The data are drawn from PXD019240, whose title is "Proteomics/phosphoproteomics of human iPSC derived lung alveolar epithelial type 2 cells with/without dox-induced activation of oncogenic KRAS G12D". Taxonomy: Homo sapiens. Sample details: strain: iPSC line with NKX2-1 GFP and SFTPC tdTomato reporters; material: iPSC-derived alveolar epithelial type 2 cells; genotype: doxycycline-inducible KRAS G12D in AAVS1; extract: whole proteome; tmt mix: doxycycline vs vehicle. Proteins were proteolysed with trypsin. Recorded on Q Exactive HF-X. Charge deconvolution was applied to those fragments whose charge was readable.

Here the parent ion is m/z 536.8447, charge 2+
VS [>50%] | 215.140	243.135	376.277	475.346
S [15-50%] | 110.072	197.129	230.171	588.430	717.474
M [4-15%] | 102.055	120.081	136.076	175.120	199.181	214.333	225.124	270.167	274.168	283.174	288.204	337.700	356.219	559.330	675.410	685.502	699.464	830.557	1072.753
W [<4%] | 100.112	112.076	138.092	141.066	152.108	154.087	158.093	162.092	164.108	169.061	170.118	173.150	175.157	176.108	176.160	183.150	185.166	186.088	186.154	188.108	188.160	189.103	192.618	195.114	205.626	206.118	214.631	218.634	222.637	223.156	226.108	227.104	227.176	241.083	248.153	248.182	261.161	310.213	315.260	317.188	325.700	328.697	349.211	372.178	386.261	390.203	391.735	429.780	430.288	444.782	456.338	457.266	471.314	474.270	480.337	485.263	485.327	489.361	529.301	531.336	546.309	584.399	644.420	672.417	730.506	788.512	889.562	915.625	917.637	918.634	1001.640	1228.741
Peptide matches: {"ELLEIVK[TMT6plex]": 0.95}
Precursor error: +0.6 ppm
Backbone bonds with an ion: 5 of 6
Protein match: S-adenosylmethionine synthase isoform type-2 (MAT2A, P31153)
Protein positions: 344-350
Measured neutral mass: 1071.675 Da
Explained peaks: 102.055 a_1; 199.181 internal-LL-CO; 215.140 a_2; 225.124 b_2-H2O; 227.176 internal-LL; 230.171 cleaved tag; 243.135 b_2; 356.219 b_3; 376.277 y_1; 457.266 a_4; 475.346 y_2; 485.263 b_4; 588.430 y_3; 699.464 y_4-H2O; 717.474 y_4; 830.557 y_5